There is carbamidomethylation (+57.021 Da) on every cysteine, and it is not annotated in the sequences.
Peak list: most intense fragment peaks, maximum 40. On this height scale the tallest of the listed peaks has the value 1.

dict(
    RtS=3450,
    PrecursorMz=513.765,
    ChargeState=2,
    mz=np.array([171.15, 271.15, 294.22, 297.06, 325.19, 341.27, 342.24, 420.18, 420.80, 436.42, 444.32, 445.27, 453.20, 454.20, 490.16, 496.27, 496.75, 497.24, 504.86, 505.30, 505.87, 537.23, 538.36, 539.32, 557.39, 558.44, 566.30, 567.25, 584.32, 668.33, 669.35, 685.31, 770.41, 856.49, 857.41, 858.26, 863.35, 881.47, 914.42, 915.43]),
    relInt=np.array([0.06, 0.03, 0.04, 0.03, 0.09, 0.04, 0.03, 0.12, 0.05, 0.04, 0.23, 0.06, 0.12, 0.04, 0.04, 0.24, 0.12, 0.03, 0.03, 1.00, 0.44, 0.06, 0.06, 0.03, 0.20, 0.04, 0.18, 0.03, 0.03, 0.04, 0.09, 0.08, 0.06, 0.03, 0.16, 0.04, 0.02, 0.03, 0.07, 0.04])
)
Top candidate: LGSTMTAAFK
Confidence in the match: confident
Close rivals: none
Modified residues: none; Theoretical neutral mass: 1025.5216 Da; Bonds covered: 5 of 9; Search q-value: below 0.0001; Observed mass: 1025.515 Da; Residues whose order the peaks leave open: L1-G2, S3-T4, F9-K10
Assignments: y2 (294.22) | y4 (436.42) | y5 (537.23) | y6 (668.33) | y8 (856.49) | b2 (171.15) | b5 (490.16) | b4-H2O (341.27) | prec-H2O++ (504.86)

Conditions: In terms of species, the sample is from Prymnesium parvum. Recorded for this sample: strain: 12B1; material: lyophilized cell pellet; extract: tryptic peptides (urea/SDS lysate). The digest was prepared with trypsin. Instrument = Orbitrap Fusion; fragmentation = CID. Expect fragment mass errors of up to 0.5 m/z.